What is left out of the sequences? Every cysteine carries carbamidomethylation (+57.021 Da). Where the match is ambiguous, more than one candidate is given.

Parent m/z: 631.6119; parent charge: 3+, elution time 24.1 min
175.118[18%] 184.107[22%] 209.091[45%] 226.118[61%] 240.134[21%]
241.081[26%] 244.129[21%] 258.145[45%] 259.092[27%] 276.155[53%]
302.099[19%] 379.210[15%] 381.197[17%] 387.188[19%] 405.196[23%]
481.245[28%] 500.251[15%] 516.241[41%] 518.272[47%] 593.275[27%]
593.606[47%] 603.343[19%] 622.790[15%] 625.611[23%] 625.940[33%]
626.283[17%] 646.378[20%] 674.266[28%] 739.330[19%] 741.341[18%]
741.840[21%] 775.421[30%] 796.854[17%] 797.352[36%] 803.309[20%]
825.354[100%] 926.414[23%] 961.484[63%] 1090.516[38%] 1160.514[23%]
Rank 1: DKGDEEEEGEEKLEEK
Assignment confidence: almost certain
PTMs: none
Precursor mass error: -1.7 ppm
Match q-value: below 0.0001
From protein: Calnexin (CANX, P27824)
Measured neutral mass: 1891.814 Da
Order taken from the database: G9-E10, K12-L13, E15-K16
Fragment assignments: y2 (276.155), y3 (405.196), y5 (646.378), y6 (775.421), y8 (961.484), y8++ (481.245), y9 (1090.516), y12++ (739.330), y13++ (796.854), y14++ (825.354), y15+++ (593.275), b2 (244.129), b6 (674.266), b7 (803.309), y2-H2O (258.145), y3-H2O (387.188), y6-H2O++ (379.210), b2-H2O (226.118), parent-H2O+++ (625.611), parent-NH3+++ (625.940), int EE-H2O (241.081), int EE (259.092), int GDE (302.099), y15+++ iso1 (593.606)

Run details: The sample material stems from Homo sapiens. Sample conditions: material: retinal pigment epithelium, organelle-enriched fraction; clinical group: early AMD (Minnesota Grading System stage 2). The proteins underwent trypsin digestion. Acquired on Orbitrap Fusion Lumos.